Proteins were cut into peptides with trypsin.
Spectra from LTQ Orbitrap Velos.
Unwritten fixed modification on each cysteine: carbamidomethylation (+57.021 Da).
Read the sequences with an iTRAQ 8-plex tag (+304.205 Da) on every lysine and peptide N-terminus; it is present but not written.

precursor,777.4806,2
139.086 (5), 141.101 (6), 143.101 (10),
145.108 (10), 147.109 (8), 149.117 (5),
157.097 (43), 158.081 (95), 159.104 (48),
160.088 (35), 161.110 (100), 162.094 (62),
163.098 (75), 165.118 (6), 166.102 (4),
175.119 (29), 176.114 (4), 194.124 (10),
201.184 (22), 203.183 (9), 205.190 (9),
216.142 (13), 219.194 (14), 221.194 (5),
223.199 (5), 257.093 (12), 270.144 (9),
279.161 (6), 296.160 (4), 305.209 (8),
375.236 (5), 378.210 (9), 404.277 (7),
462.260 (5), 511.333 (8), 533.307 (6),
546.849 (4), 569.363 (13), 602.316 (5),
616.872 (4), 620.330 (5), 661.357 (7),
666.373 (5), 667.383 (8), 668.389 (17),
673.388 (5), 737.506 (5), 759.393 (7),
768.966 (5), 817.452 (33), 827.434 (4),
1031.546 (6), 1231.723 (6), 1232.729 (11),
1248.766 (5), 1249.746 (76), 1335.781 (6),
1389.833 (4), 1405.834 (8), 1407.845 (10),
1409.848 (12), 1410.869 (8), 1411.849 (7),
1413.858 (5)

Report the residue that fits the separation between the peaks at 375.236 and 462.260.
The peaks are 87.024 apart, matching serine (S) with residue mass 87.032.

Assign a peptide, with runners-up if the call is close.
KGVQASSLR
Conf.: confident
Close rivals: none

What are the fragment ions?
b7-NH3: 1249.746
y8: 817.452
y1: 175.119
b4 2+: 511.333
intact tag: 305.209
y6: 661.357
y5: 533.307
b1: 737.506
precursor-NH3 2+: 768.966
b7-H2O: 1248.766
y3: 375.236
y4: 462.260
b5 2+: 546.849

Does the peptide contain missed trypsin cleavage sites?
1, after K1.

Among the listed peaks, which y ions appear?
y1, y3, y4, y5, y6 and y8.

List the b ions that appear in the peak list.
b1, b4 and b5.

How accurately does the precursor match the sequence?
We calculate m/z 777.4828, so the error is -2.8 ppm.